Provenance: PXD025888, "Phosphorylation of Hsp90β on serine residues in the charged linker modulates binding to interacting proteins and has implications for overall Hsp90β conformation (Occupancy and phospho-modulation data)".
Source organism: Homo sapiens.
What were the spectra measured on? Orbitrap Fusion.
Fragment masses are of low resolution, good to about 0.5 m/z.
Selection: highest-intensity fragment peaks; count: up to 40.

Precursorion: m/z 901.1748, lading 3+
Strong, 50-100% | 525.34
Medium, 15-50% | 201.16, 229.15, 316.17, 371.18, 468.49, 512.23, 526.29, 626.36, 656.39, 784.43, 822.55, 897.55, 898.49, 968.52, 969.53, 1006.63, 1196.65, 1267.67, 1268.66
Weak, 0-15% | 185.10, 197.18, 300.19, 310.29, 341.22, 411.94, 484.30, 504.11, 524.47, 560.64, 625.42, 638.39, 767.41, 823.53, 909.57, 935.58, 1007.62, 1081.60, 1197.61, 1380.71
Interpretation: DLSPVIVTQLALAIADLALQMPSWK(+8.01) [99%]
Modified residues: a heavy SILAC label on K25; Theoretical neutral mass: 2700.5016 Da; Matched intensity: 75%; Backbone bonds with an ion: 15 of 24; Organism: Homo sapiens; Measured neutral mass: 2700.503 Da
Labelled peaks:
201.16: a2
229.15: b2
316.17: b3
341.22: y2
484.30: a5
512.23: b5
525.34: y4
526.29: y4 isotope
625.42: b6
626.36: b12^2
638.39: y5-H2O
656.39: y5
767.41: y6-NH3
784.43: y6
897.55: y7
898.49: y7 isotope
935.58: b9-H2O
968.52: y8
969.53: y8 isotope
1081.60: y9
1196.65: y10
1197.61: y10 isotope
1267.67: y11
1268.66: y11 isotope
1380.71: y12